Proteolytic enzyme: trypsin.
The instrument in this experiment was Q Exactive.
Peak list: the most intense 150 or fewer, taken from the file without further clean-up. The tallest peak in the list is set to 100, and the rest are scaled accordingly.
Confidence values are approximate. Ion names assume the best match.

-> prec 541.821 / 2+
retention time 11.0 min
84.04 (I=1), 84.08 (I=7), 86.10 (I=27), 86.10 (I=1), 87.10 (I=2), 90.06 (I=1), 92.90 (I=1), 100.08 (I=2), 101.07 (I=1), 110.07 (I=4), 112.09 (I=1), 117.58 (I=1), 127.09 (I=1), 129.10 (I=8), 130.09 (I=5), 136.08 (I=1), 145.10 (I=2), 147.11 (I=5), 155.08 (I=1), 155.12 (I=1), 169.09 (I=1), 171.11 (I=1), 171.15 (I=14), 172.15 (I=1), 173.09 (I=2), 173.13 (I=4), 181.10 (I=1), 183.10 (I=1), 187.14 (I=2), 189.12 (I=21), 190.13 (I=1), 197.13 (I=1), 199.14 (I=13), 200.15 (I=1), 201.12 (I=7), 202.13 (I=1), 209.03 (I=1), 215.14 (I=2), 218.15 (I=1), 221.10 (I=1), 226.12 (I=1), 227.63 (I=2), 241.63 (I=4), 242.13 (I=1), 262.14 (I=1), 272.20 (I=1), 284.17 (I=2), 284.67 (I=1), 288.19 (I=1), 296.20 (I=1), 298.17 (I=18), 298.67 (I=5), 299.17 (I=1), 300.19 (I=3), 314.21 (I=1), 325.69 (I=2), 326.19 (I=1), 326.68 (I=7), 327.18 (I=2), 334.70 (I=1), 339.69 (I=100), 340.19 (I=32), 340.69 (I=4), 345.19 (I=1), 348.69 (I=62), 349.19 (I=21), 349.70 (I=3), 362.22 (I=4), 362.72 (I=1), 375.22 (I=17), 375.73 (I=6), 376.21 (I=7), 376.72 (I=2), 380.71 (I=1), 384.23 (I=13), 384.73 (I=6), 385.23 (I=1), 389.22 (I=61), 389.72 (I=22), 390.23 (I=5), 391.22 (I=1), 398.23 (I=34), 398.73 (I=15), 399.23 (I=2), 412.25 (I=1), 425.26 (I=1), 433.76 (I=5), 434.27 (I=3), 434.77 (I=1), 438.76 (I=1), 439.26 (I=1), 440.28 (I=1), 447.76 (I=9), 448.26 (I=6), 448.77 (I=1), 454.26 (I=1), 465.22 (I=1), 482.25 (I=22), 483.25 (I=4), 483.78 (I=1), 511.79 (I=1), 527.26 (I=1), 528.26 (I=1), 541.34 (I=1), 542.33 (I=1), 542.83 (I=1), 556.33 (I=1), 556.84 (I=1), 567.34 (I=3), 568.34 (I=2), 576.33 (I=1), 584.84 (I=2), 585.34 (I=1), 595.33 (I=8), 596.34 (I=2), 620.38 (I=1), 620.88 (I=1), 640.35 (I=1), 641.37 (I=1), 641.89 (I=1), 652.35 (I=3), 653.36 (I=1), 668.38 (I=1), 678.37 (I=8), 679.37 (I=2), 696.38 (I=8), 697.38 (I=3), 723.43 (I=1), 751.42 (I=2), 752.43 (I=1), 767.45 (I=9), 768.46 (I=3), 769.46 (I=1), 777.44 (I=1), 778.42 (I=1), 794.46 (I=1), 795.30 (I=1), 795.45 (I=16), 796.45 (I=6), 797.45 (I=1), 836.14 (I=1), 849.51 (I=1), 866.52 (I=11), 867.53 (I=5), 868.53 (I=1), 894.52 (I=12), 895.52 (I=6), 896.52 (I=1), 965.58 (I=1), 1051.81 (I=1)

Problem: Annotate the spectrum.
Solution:
y1 +A	90.06
y2 +V	189.12
y3 +V	288.19
b3 +RTS	345.19
b4 +H	482.25
b5 +I	595.33
b5++	298.17
b6 +T	696.38
b6++	348.69
b7 +V	795.45
b7++	398.23
b8 +V	894.52
b8++	447.76
y2-H2O	171.11
b4-NH3	465.22
b6-H2O	678.37
b6-H2O++	339.69
b7-H2O	777.44
b7-NH3	778.42
b7-H2O++	389.22
b8-H2O++	438.76
a4	454.26
a5	567.34
a7	767.45
a8	866.52
int(VV-CO)	171.15
int(TV-CO)	173.13
int(IT-CO)	187.14
int(IT-H2O)	197.13
int(VV)	199.14
int(TV)	201.12
int(IT)	215.14
int(ITV-H2O)	296.20
int(TVV)	300.19
int(ITV)	314.21
immonium L/I	86.10
immonium H	110.07
immonium R-NH3	112.09
immonium L/I isotope	87.10
int(VV-CO) isotope	172.15
y2 isotope	190.13
int(VV) isotope	200.15
int(TV) isotope	202.13
b5++ isotope	298.67
b5++ 2nd isotope	299.17
b6-H2O++ isotope	340.19
b6-H2O++ 2nd isotope	340.69
b6++ isotope	349.19
b6++ 2nd isotope	349.70
b7-H2O++ isotope	389.72
b7-H2O++ 2nd isotope	390.23
b7++ isotope	398.73
b7++ 2nd isotope	399.23
b8++ isotope	448.26
b8++ 2nd isotope	448.77
b4 isotope	483.25
a5 isotope	568.34
b5 isotope	596.34
b6-H2O isotope	679.37
b6 isotope	697.38
a7 isotope	768.46
a7 2nd isotope	769.46
b7 isotope	796.45
b7 2nd isotope	797.45
a8 isotope	867.53
a8 2nd isotope	868.53
b8 isotope	895.52
b8 2nd isotope	896.52

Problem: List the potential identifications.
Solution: RTSHITVVVA (very strong)